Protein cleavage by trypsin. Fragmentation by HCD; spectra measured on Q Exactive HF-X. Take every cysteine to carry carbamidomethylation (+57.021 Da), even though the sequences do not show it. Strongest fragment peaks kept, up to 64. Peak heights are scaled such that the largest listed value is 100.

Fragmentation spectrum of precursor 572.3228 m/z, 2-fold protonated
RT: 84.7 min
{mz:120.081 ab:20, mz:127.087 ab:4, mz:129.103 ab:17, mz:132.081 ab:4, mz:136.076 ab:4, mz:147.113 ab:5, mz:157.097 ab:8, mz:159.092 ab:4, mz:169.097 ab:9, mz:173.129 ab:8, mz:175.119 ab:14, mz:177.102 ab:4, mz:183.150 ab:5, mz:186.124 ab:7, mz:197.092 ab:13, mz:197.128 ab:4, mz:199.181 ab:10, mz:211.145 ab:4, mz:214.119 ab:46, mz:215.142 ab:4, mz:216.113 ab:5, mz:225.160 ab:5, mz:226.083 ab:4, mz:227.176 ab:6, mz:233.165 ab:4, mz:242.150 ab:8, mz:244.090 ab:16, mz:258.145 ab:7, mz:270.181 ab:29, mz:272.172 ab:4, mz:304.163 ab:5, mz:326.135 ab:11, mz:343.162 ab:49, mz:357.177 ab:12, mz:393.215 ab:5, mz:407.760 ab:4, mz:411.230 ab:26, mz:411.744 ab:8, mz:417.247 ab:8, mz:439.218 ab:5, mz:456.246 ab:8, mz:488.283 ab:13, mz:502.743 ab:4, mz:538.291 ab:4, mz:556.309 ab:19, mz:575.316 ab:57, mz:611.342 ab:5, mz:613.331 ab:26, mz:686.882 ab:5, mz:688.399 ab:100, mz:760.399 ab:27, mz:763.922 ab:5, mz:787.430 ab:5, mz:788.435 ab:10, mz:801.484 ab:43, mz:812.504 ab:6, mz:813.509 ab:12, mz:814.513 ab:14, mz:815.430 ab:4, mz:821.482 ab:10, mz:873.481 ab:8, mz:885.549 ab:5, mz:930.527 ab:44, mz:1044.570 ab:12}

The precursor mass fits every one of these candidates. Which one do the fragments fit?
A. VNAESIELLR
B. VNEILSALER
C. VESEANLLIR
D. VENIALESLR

B, i.e. VNEILSALER.

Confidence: high, 99%
Explained peaks: 175.119 [y1]; 304.163 [y2]; 417.247 [y3]; 488.283 [y4]; 575.316 [y5]; 688.399 [y6]; 801.484 [y7]; 930.527 [y8]; 1044.570 [y9]; 214.119 [b2]; 343.162 [b3]; 456.246 [b4]; 197.092 [b2-NH3]; 326.135 [b3-NH3]; 439.218 [b4-NH3]; 186.124 [a2]; 199.181 [int IL-CO]; 227.176 [int IL]; 357.177 [int NEI]